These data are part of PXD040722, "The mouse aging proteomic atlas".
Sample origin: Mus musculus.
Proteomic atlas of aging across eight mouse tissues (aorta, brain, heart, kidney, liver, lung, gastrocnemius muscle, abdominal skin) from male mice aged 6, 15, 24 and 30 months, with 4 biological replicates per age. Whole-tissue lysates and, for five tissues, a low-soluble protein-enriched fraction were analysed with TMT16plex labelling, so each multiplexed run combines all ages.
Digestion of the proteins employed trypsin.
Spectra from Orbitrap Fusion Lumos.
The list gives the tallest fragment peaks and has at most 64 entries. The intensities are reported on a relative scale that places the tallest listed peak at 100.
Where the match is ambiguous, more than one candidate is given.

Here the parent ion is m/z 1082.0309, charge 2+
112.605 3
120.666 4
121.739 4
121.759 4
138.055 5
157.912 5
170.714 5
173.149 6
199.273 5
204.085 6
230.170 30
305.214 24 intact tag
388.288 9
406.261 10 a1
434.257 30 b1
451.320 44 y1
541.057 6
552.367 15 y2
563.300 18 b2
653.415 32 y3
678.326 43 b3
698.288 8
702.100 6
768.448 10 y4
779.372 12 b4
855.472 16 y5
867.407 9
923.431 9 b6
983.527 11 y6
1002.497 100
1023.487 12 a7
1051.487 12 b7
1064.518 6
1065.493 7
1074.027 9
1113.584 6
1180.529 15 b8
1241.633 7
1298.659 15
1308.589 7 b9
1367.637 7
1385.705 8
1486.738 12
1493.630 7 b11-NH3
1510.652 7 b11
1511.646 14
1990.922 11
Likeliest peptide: [+304.2071]-EEDTSGQEQSDTTK[+304.2071]
Confidence in the match: very strong
Formula: C75[13C]14H145N19[15N]4O38
Explained intensity: 51%
Bonds covered: 12 of 13
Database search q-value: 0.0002
Protein: Rab-like protein 2A (Rabl2, E9Q9D5)
Location: 205-218
Organism: Mus musculus
Neutral mass: 2162.047 Da
Order not shown by the fragments: S5-G6